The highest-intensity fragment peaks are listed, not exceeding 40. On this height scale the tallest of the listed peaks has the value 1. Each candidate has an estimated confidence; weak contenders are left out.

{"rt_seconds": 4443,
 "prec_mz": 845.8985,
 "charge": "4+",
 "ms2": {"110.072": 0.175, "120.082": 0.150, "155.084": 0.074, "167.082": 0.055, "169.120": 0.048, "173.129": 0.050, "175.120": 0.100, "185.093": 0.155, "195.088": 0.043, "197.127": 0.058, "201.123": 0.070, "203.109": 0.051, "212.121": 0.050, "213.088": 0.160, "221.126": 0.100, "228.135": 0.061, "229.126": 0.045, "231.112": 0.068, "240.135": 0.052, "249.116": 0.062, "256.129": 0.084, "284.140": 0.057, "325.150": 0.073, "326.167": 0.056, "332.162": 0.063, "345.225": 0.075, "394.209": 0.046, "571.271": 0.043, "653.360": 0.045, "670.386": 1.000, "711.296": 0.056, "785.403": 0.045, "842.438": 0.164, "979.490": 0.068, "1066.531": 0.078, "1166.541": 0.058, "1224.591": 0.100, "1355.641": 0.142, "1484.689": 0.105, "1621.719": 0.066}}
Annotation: 175.120 [y1 +R] | 345.225 [y3 +VA] | 670.386 [y6 +PVE] | 785.403 [y7 +D] | 842.438 [y8 +G] | 979.490 [y9 +H] | 1066.531 [y10 +S] | 1224.591 [y12 +GT] | 1355.641 [y13 +M] | 1484.689 [y14 +E] | 1621.719 [y15 +H] | 228.135 [b3 +AGV] | 229.126 [y2-NH3] | 653.360 [y6-NH3] | 173.129 [int(VT-CO)] | 185.093 [int(PD-CO)] | 195.088 [int(HG)] | 197.127 [int(PV)] | 201.123 [int(VT)] | 213.088 [int(PD)] | 256.129 [int(PGT)] | 571.271 [int(PGTSID)] | 110.072 [H immonium] | 120.082 [F immonium]
Proposed sequence: AGVTTFAPDPGTSIDSLEHEMGTSHGDPVEVAR - 90%
Monoisotopic mass: 3379.5627 Da
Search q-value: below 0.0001
Source protein: Signal recognition particle protein (ffh, Q8NNW9)
Protein positions: 154-186
Taxon: Corynebacterium glutamicum
Precursor neutral mass: 3379.565 Da
Order not fixed by the main ion series: A1-V3, T4-E18, G22-T23, P28-E30, V31-A32

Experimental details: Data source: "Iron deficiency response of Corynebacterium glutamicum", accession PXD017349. The sample analysed here came from Corynebacterium glutamicum ATCC 13032. Experimental condition: strain: ATCC 13032; genotype: wild type; material: cells; medium: glucose minimal medium; time: late exponential phase; treatment: regular iron; dose: 36 µM iron. Proteins were digested with trypsin. Tandem mass spectra were obtained on TripleTOF 6600.